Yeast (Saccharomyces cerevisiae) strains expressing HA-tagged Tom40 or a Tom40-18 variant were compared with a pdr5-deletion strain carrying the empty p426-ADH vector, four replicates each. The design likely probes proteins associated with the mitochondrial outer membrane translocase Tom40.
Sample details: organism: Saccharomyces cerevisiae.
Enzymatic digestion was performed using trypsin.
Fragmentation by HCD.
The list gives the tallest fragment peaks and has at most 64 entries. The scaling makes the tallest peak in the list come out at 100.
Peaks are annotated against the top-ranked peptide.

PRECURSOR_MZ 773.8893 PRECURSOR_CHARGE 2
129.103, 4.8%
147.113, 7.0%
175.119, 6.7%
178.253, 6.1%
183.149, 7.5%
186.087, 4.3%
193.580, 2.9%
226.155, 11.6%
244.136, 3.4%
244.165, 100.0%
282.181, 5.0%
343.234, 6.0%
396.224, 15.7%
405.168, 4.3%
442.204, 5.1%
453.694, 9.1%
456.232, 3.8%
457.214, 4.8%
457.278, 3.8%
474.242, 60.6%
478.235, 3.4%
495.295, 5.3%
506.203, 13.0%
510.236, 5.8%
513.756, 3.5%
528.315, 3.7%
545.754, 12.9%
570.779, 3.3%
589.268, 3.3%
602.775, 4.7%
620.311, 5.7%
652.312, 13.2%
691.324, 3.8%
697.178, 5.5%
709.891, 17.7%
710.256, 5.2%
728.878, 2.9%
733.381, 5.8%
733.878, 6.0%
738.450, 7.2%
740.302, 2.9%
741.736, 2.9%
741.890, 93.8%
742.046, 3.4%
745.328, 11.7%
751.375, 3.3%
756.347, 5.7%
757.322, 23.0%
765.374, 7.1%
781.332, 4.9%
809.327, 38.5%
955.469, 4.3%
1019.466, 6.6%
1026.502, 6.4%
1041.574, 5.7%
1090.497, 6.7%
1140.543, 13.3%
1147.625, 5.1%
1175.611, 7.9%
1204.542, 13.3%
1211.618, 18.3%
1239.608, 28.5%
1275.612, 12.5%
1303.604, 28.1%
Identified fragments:
y1-H2O+: 129.103
y1+: 147.113
internal AN: 186.087
y2-H2O+: 226.155
b2+: 244.136
y2+: 244.165
internal PIA: 282.181
y3+: 343.234
internal PIAN: 396.224
b7++: 405.168
b4-CH4SO+: 442.204
b8++: 453.694
y4+: 457.278
internal PIANV: 495.295
b4+: 506.203
b9++: 510.236
y5+: 528.315
b10++: 545.754
b11++: 602.775
b12++: 652.312
b6+: 710.256
y7+: 738.450
precursor-CH4SO++: 741.890
b7-CH4SO+: 745.328
precursor-NH3++: 765.374
a7+: 781.332
b7+: 809.327
b9-CH4SO+: 955.469
b9+: 1019.466
b10-CH4SO+: 1026.502
y10+: 1041.574
b10+: 1090.497
b11-CH4SO+: 1140.543
b11+: 1204.542
b12-CH4SO+: 1239.608
a12+: 1275.612
b12+: 1303.604
Interpretation: RSM[Oxidation]DGM[Oxidation]VPIANVPK
Match confidence: very high, 99%
Mods: oxidation on M3 and oxidation on M6
Molecular formula: C64H111N19O21S2
Theoretical neutral mass: 1545.7643 Da
Intensity explained: 70%
Cleavages seen: 10 of 13
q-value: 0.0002
Stretches of unproven order: R1-S2, M3-D4, G5-M6